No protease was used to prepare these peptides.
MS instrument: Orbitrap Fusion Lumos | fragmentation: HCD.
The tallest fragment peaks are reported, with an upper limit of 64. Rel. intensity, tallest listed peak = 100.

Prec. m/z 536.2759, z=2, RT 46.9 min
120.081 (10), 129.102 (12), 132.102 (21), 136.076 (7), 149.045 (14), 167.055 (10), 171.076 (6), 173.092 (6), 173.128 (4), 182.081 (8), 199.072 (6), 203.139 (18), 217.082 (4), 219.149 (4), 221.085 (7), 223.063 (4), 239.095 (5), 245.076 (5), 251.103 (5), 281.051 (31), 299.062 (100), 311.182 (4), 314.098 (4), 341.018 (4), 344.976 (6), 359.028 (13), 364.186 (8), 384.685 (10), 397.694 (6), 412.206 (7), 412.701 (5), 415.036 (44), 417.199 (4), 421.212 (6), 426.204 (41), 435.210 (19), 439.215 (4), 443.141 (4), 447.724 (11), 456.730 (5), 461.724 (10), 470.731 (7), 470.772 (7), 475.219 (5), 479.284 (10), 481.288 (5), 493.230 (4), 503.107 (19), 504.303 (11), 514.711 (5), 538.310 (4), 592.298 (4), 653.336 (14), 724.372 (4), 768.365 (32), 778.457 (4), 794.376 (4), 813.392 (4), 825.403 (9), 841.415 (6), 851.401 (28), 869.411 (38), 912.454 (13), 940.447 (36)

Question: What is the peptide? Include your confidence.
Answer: GPRGLGDDTAL
ID confidence: high, 99%

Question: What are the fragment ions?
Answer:
ion	m/z
y1	132.102
y2	203.139
b3	311.182
b8++	384.685
b9-H2O++	426.204
b9++	435.210
b10-H2O++	461.724
b10++	470.731
b5	481.288
b6	538.310
b7	653.336
b8	768.365
a9	841.415
b9-H2O	851.401
b9	869.411
a10	912.454
b10	940.447

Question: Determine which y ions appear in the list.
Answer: y1 and y2.

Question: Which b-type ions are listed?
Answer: b3, b5, b6, b7, b8, b9 and b10.

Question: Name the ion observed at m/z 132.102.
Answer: Identity of m/z 132.102: y1 - the last residue (L), charge 1+.

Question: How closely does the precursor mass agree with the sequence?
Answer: By calculation the m/z is 536.2751, which means an error of +1.5 ppm.